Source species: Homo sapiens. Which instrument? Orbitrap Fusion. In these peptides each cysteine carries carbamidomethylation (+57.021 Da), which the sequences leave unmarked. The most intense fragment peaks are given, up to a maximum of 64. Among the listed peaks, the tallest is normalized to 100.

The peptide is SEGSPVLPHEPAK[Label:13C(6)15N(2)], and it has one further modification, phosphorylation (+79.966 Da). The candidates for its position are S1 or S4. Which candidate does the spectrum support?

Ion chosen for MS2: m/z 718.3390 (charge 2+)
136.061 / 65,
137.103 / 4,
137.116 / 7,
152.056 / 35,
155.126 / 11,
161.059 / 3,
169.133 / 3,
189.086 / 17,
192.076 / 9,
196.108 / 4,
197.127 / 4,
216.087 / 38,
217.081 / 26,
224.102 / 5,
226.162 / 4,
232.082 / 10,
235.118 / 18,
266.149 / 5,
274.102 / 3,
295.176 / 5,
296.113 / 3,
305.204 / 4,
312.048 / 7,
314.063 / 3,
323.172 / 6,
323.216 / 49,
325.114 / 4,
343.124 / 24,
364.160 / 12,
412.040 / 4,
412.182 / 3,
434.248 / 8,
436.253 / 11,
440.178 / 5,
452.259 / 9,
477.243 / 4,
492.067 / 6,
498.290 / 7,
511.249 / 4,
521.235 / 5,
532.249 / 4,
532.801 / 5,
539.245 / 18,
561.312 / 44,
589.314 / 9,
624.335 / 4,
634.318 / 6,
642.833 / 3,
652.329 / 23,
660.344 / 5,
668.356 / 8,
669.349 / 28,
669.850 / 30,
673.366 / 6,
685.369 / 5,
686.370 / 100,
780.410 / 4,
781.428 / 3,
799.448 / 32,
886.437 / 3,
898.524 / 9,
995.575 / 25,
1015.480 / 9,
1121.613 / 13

The site of modification is S4; the peptide is SEGS[Phospho]PVLPHEPAK[Label:13C(6)15N(2)]. On the basis of b2 at 217.081 and b3 at 274.102, the site that fits is S4, not S1.

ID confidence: 0.99
Explained peaks: y1-H2O 137.116, y1 155.126, internal PV-CO 169.133, a2 189.086, internal PV 197.127, b2 217.081, y2 226.162, internal PH 235.118, b3 274.102, y3-H2O 305.204, y3 323.216, b4-H3PO4 343.124, internal PHE 364.160, y4-H2O 434.248, b5-H3PO4 440.178, y4 452.259, internal LPHE 477.243, y9 2+ 498.290, internal PHEPA 532.249, y10-H3PO4 2+ 532.801, b6-H3PO4 539.245, y11-H3PO4 2+ 561.312, y5 589.314, b7-H3PO4 652.329, y6-H2O 668.356, parent-H3PO4 2+ 669.349, parent-H3PO4 2+ 13C 669.850, internal PVLPHE 673.366, y6 686.370, y7 799.448, b9-H3PO4 886.437, y8 898.524, y9 995.575, b10-H3PO4 1015.480, y11-H3PO4 1121.613